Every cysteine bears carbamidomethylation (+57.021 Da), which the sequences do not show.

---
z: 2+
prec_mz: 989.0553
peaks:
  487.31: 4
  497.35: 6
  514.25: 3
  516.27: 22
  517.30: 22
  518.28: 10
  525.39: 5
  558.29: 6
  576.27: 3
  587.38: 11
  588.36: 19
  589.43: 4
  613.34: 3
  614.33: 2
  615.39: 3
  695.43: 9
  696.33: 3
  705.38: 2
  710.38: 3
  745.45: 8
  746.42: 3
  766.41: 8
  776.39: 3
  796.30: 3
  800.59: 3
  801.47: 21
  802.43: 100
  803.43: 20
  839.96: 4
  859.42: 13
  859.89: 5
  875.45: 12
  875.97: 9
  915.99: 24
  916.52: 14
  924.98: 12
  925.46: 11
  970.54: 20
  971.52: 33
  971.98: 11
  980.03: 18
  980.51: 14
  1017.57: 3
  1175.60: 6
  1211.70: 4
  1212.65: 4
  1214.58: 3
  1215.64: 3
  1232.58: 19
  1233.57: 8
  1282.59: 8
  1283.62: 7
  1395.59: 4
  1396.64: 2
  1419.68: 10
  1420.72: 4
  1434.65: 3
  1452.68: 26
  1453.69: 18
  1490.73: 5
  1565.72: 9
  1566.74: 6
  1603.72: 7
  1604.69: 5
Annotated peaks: {"y4": 487.31, "y5 +A": 558.29, "y6 +H": 695.43, "y7 +A": 766.41, "y11": 1175.60, "y11^2+": 588.36, "y12 +G": 1232.58, "y13 +Y": 1395.59, "y14 +G": 1452.68, "y15 +L": 1565.72, "y16^2+ +I": 839.96, "y17^2+ +A": 875.45, "y18^2+ +V": 924.98, "b5": 525.39, "b7 +GY": 745.45, "b8 +G": 802.43, "b10 +SQ": 1017.57, "b12 +GH": 1211.70, "b13 +A": 1282.59, "b14 +H": 1419.68, "b15 +A": 1490.73, "b16 +L": 1603.72, "b17^2+ +N": 859.42, "y12-H2O": 1214.58, "y14-H2O": 1434.65, "a5": 497.35, "b18^2+ or y18-H2O^2+": 915.99, "precursor-H2O^2+": 980.03, "y6 M+1": 696.33, "b7 M+1": 746.42, "b8 M+1": 803.43, "y12 M+1": 1233.57, "b13 M+1": 1283.62, "y13 M+1": 1396.64, "b14 M+1": 1420.72, "y14 M+1": 1453.69, "y15 M+1": 1566.74, "b16 M+1": 1604.69}
Best match: KVAILGYGSQGHAHALNLK
Assignment confidence: fairly high
Other candidates: KVAIIGYGSQGHAHALNLK - very low
The sequence fits with Ile and with Leu.
Theoretical neutral mass: 1976.0956 Da
Intensity explained: 64%
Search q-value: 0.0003
Organism: Acidithiobacillus caldus

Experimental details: The sample originates from Acidithiobacillus caldus. Recorded for this sample: material: planktonic cells. The peptides result from digestion with trypsin. Instrument used: LTQ Orbitrap Elite. Fragments were measured at unit resolution, so match them within 0.5 m/z.